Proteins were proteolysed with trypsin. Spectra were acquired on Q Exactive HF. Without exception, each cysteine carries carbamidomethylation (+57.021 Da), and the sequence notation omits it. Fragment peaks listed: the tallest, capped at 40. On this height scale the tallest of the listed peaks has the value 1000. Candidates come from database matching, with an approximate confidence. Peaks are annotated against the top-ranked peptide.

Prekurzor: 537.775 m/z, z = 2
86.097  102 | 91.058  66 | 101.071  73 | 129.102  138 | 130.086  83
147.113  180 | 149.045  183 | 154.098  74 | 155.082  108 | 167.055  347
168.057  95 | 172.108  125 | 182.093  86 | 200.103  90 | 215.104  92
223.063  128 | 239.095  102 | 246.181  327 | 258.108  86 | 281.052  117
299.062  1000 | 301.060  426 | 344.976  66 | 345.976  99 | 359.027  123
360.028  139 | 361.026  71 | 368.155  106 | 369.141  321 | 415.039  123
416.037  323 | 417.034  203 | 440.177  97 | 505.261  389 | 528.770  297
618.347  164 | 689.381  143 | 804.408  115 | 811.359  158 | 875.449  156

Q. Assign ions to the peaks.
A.
immonium L/I 86.097
a1 101.071
y1-H2O 129.102
y1-NH3 130.086
y1 147.113
a2 172.108
b2-H2O 182.093
b2 200.103
internal DV 215.104
y2 246.181
internal AAD 258.108
b4-H2O 368.155
b4-NH3 369.141
b5-NH3 440.177
y5 505.261
prec-H2O++ 528.770
y6 618.347
y7 689.381
y8 804.408
b9-H2O 811.359
y9 875.449

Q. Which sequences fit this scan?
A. QAADAIGSDVK (confidence 99%)

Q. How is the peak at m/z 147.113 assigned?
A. The m/z 147.113 peak is y1, meaning the last residue (K), charge 1+.